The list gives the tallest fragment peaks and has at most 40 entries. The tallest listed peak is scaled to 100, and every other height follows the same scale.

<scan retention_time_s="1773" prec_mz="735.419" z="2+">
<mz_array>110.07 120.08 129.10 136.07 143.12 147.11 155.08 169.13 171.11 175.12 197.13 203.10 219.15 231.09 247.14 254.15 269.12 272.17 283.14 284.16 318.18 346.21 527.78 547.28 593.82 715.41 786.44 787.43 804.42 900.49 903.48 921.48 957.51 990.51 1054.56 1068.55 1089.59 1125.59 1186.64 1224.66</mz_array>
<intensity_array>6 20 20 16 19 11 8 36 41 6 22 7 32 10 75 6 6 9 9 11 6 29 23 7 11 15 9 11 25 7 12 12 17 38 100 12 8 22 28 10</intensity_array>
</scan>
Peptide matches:
1) VAIPVSVGTVNTNAK (prob. 0.99)
Mods: none
Bond coverage: 8 of 14
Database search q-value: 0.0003
Residues the ladder does not order: V1-A2, G8-V10, N11-A14
Interpreted peaks: 147.11 y1 | 547.28 y5 | 804.42 y8 | 903.48 y9 | 990.51 y10 | 1089.59 y11 | 1186.64 y12 | 593.82 y12++ | 171.11 b2 | 129.10 y1-H2O | 143.12 a2 | 284.16 internal PVS

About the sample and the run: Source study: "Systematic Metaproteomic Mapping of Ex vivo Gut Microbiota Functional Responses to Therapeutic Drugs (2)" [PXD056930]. Sample details: organism: human gut metagenome; material: feces (ex vivo cultured gut microbiota). Proteins were cut into peptides with trypsin. Acquired on Orbitrap Exploris 480 with HCD.